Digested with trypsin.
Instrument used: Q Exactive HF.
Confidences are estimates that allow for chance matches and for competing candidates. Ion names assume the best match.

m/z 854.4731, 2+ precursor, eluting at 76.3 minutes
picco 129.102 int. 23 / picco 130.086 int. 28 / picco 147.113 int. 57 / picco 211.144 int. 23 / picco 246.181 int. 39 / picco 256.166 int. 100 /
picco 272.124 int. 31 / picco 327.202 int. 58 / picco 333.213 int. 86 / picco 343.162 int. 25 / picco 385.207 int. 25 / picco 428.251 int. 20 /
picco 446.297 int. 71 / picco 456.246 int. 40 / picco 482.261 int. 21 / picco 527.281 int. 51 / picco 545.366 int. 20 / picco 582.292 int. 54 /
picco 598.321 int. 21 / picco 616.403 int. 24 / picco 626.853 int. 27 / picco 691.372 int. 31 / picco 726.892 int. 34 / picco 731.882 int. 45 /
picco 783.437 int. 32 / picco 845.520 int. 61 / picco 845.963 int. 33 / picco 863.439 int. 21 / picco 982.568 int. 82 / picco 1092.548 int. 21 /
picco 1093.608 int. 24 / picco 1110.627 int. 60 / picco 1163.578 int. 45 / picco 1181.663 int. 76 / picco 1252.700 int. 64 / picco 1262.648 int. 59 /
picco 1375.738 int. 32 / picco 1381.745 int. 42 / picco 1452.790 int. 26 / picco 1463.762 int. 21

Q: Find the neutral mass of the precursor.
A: It is 1706.932 Da, since (m/z − 1.00728) × 2 gives that value.

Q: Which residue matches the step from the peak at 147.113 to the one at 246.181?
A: The gap amounts to 99.068; the matching residue is valine (V) at residue mass 99.068.

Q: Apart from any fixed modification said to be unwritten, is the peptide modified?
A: None.

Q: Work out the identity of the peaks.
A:
147.113	y1
246.181	y2
333.213	y3
446.297	y4
545.366	y5
616.403	y6
982.568	y9
1110.627	y10
1181.663	y11
1252.700	y12
626.853	y12++
1381.745	y13
691.372	y13++
1452.790	y14
726.892	y14++
783.437	y15++
256.166	b3
327.202	b4
456.246	b5
527.281	b6
598.321	b7
863.439	b9
1092.548	b11
1163.578	b12
582.292	b12++
1262.648	b13
1375.738	b14
731.882	b15++
129.102	y1-H2O
130.086	y1-NH3
1093.608	y10-NH3
428.251	a5
845.963	p-NH3++
272.124	AEA internal
343.162	AEAA internal
385.207	ALAE internal

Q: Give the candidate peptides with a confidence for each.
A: AALAEAAQHTQAVLSVK - 0.99